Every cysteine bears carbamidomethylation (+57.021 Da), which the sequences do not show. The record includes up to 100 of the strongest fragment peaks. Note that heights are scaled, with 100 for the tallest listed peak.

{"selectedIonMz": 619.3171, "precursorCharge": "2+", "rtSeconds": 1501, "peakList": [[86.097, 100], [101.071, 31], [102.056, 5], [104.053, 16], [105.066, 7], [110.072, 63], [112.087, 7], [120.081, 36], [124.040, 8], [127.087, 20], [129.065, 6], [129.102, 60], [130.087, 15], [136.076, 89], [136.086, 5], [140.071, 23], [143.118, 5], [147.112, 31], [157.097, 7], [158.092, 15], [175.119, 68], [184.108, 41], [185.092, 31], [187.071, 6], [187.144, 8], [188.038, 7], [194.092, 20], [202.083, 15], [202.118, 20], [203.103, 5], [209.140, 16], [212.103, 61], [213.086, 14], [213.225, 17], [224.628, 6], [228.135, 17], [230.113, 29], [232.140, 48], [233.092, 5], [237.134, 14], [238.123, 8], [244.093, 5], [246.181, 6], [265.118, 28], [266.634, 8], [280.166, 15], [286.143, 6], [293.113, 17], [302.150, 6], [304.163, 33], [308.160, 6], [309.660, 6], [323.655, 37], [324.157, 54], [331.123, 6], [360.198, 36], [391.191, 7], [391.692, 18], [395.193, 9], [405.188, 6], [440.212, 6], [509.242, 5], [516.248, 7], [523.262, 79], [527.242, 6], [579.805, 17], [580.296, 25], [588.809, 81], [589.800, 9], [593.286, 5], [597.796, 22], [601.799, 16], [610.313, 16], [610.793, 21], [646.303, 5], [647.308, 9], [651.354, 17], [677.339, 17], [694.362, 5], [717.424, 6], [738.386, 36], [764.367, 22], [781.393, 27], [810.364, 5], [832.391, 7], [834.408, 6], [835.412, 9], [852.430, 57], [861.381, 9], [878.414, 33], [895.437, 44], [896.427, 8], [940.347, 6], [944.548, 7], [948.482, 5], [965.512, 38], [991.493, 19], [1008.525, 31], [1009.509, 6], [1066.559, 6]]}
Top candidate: QTINSK[+43.0058]YQGR [good]
Explained intensity: 41%; Bond coverage: 8 of 9; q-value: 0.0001
Assigned peaks: 175.12 (y1); 232.14 (y2); 360.20 (y3); 523.26 (y4); 694.36 (y5); 781.39 (y6); 895.44 (y7); 1008.53 (y8); 230.11 (b2); 158.09 (y1-NH3); 677.34 (y5-NH3); 764.37 (y6-NH3); 878.41 (y7-NH3); 991.49 (y8-NH3); 212.10 (b2-H2O); 213.09 (b2-NH3); 440.21 (b4-NH3); 527.24 (b5-NH3); 101.07 (a1); 202.12 (a2); 610.31 (parent-H2O++); 202.08 (internal NS); 228.14 (internal IN); 86.10 (L/I immonium); 112.09 (R-NH3 immonium); 136.08 (Y immonium)

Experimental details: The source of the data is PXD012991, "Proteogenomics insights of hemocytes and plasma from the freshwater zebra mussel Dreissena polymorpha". Source organism: Dreissena polymorpha. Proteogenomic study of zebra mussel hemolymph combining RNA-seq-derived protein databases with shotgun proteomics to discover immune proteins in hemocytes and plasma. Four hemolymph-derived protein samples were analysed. Proteins were digested with trypsin. The experiment used Q Exactive as its mass spectrometer.